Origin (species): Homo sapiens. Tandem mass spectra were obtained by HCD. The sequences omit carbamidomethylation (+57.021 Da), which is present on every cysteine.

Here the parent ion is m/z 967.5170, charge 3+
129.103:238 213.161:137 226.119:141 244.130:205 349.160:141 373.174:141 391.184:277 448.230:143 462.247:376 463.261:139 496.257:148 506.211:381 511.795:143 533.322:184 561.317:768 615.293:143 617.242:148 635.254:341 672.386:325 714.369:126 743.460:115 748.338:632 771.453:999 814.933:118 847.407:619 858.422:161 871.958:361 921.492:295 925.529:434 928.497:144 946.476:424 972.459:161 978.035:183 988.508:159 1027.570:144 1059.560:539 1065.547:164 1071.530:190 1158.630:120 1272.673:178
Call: VPNHLPLPGPPFSFQNVLVVLEDKED, probability 98%
PTMs: none
Chemical formula: C135H206N32O39
Theoretical neutral mass: 2899.5120 Da
Mass error: +5.9 ppm
Bond coverage: 14 of 25
Observed mass: 2899.529 Da
Residues whose order the peaks leave open: V1-H4, P6-L7, P8-G9, P11-Q15, K24-D26
Assigned peaks:
213.161 → int VL
244.130 → int DK
349.160 → int PNH
373.174 → y3-H2O
391.184 → y3
448.230 → b4
462.247 → int PNHL
496.257 → int PGPPF
506.211 → y4
511.795 → b10^2+
533.322 → a5
561.317 → b5
617.242 → y5-H2O
635.254 → y5
672.386 → int PNHLPL
743.460 → a7
748.338 → y6
771.453 → b7
814.933 → b15^2+
847.407 → y7
871.958 → b16^2+
921.492 → b17^2+
925.529 → b9
946.476 → y8
978.035 → b18^2+
988.508 → y17^2+
1027.570 → b19^2+
1059.560 → y9
1065.547 → y19^2+
1158.630 → y10
1272.673 → y11